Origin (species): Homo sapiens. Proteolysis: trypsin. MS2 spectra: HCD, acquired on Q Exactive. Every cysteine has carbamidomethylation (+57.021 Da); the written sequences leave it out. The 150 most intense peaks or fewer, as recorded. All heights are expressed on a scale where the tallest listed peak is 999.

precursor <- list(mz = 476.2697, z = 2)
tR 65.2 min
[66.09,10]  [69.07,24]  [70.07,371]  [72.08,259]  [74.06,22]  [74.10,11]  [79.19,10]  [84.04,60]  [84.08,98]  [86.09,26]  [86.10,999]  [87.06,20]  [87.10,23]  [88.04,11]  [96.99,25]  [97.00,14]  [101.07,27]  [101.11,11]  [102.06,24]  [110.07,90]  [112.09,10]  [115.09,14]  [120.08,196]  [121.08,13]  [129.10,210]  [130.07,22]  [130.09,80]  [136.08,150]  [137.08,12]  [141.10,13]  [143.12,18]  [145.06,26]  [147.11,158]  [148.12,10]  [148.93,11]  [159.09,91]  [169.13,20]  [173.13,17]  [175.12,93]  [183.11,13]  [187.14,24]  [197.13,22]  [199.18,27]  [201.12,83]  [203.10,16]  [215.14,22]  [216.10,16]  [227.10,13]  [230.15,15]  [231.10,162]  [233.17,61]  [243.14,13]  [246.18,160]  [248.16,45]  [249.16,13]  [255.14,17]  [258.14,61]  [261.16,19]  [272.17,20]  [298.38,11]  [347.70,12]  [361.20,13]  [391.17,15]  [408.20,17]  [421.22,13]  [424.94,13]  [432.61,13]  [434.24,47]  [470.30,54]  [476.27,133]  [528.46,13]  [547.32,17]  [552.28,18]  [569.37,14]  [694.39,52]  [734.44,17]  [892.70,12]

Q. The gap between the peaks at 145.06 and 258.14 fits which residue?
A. They sit 113.08 apart, and that matches leucine or isoleucine (L/I) (residue mass 113.08).

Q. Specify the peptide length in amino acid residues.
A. Its length is 8 residues.

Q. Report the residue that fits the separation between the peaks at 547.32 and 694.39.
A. The gap is 147.07, which matches phenylalanine (F), residue mass 147.07.

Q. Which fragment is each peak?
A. y1 = 147.11 | y2 = 248.16 | y3 = 434.24 | y4 = 547.32 | y5 = 694.39 | y5^2 = 347.70 | b2 = 145.06 | b3 = 258.14 | y1-H2O = 129.10 | y1-NH3 = 130.09 | a3 = 230.15 | parent^2 = 476.27 | internal IF-CO = 233.17 | internal IF = 261.16 | imm T = 74.06 | imm K-NH3 = 84.08 | imm L/I = 86.10 | imm K = 101.11 | imm F = 120.08 | imm W = 159.09 | imm L/I iso1 = 87.10 | imm F iso1 = 121.08 | y1 iso1 = 148.12

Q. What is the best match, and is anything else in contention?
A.
- SGIFLWTK	0.99

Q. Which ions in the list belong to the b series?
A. b2 and b3.

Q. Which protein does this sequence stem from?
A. DENN domain-containing protein 4C (DENND4C, Q5VZ89), residues 876 to 883.